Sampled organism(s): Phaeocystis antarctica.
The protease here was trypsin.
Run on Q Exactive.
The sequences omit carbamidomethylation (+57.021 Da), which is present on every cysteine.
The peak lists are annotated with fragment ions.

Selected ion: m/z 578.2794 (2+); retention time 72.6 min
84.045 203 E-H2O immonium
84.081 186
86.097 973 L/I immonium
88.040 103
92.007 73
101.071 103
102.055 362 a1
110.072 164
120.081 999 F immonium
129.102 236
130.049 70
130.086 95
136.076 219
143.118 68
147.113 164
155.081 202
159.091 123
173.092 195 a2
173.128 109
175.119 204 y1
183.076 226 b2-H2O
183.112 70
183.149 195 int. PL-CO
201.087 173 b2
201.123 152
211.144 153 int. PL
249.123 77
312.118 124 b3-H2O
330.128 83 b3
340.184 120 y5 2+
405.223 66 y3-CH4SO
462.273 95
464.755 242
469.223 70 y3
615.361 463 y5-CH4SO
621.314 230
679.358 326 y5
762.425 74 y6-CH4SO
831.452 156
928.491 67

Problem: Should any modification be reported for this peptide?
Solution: Yes, modified as follows: oxidation on M8.

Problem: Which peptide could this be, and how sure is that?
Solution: EAEFPLFM[Oxidation]R
ID confidence: 99%

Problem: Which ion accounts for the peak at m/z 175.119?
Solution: The signal at m/z 175.119 is annotated y1: the last residue (R), charge 1+.

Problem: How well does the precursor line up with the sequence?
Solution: Taking 578.2788 as the calculated m/z, the error equals +1.1 ppm.

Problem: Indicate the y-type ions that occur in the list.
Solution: y1, y3 and y5.

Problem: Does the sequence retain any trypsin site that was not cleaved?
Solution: Zero missed sites.